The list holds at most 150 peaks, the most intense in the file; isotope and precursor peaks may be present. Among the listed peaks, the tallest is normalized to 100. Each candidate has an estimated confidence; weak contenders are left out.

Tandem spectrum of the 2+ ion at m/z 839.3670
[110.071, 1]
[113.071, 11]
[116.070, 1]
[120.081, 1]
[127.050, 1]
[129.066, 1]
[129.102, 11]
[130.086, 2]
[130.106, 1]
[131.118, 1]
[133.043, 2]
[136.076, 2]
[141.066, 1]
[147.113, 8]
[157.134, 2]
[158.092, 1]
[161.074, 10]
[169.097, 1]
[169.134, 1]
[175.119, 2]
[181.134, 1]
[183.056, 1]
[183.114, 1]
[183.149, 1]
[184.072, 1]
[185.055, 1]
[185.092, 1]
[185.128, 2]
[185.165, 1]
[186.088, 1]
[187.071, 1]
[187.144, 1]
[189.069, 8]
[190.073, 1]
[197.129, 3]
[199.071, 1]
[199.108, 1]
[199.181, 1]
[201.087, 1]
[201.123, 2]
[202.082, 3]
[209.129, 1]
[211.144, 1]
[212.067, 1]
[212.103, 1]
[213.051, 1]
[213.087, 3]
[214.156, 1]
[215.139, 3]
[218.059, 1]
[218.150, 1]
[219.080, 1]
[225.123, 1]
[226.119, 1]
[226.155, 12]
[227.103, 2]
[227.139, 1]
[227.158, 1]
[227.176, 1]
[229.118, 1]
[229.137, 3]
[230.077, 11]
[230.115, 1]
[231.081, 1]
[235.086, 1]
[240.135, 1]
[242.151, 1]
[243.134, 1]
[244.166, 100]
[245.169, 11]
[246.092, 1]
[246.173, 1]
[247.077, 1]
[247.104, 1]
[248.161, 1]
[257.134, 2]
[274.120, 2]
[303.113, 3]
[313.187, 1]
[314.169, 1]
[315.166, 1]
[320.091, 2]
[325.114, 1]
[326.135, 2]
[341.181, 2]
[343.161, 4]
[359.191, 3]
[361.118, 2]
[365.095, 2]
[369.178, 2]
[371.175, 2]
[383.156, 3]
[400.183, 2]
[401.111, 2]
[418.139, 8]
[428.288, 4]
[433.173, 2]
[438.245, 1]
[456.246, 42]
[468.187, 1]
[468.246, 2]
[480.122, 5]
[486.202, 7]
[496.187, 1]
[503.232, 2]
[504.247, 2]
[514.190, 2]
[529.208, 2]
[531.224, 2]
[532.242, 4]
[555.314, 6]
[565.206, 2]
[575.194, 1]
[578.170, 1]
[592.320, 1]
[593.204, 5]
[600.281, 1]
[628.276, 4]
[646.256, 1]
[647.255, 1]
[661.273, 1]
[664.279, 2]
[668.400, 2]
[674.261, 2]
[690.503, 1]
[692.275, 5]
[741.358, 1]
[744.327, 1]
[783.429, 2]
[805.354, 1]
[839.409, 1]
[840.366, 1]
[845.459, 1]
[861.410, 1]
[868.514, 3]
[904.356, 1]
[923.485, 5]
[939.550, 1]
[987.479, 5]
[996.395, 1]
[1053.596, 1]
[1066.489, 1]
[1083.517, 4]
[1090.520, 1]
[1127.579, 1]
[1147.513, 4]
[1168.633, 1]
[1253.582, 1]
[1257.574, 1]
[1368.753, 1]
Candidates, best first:
#1 GMNDLC[Carbamidomethyl]GM[Oxidation]DLVPDPK: 0.99
PTMs: carbamidomethylation on C6 and oxidation on M8 | Chemical formula: C68H112N18O25S3 | Matched intensity: 67% | Cleavages seen: 12 of 14 | Neutral mass: 1676.719 Da
Fragment matches: 129.102 y1-H2O | 130.086 y1-NH3 | 130.106 y1-H2O M+1 | 133.043 imm(C(cam)) | 147.113 y1 | 161.074 a2 | 169.134 int(VP-CO) | 185.092 int(PD-CO) | 189.069 b2 | 190.073 b2 M+1 | 197.129 int(VP) | 201.123 int(DL-CO) | 202.082 int(ND-CO) | 213.087 int(PD) | 218.059 int(C[Carbamidomethyl]G) | 226.155 y2-H2O | 227.139 y2-NH3 | 227.158 y2-H2O M+1 | 229.118 int(DL) | 230.077 int(ND) | 231.081 int(ND) M+1 | 244.166 y2 | 245.169 y2 M+1 | 246.092 int(MN) | 246.173 y2 M+2 | 274.120 int(LC[Carbamidomethyl]) | 303.113 b3 | 320.091 int(GM[Oxidation]D) | 341.181 y3-H2O | 343.161 int(NDL) | 359.191 y3 | 361.118 int(MND) | 365.095 int(C[Carbamidomethyl]GM[Oxidation]) | 401.111 b4-NH3 | 418.139 b4 | 433.173 int(GM[Oxidation]DL) | 456.246 y4 | 480.122 int(C[Carbamidomethyl]GM[Oxidation]D) | 503.232 a5 | 531.224 b5 | 555.314 y5 | 668.400 y6 | 783.429 y7 | 923.485 y9-CH4SO | 987.479 y9 | 1083.517 y10-CH4SO | 1147.513 y10

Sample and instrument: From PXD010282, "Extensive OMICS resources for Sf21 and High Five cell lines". Species in the dataset: Spodoptera frugiperda and Trichoplusia ni. Experimental condition: strain: Sf21; material: cells; extract: tryptic peptides, high pH reversed-phase prefractionated; method: MaxQuant Andromeda peak list, HCD FTMS. Enzymatic digestion was performed using trypsin. Charge deconvolution was applied to those fragments whose charge was readable.